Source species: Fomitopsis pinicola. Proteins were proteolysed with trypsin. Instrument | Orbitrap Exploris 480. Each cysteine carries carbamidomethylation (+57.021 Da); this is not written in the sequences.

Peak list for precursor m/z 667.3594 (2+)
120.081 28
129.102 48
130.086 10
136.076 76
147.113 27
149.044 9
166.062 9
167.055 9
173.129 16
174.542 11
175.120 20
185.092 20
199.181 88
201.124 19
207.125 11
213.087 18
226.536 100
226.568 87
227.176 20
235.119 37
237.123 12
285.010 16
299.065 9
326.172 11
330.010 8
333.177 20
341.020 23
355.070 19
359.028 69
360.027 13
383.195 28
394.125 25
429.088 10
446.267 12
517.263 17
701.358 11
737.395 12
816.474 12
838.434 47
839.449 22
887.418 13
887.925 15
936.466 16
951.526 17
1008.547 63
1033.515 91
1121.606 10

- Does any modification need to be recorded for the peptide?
  Modifications to report: none.

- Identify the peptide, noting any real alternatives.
  * DPIGITTLYQGR (prob. 0.99)

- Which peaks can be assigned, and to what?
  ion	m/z
immonium Y	136.076
y9	1008.547
y7	838.434
b4	383.195
y1	175.120
a2	185.092
b2	213.087
y8	951.526
y6	737.395
b3	326.172

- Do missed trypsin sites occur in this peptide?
  No missed cleavages.

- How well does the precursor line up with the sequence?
  m/z calculated: 667.3592. Resulting error: +0.4 ppm.

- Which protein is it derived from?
  asparagine synthase (glutamine-hydrolyzing) (DAEQUDRAFT_377045, A0A165P2Z2, Daedalea quercina), residues 140 to 151; the same sequence is also encoded elsewhere (other genes: 1).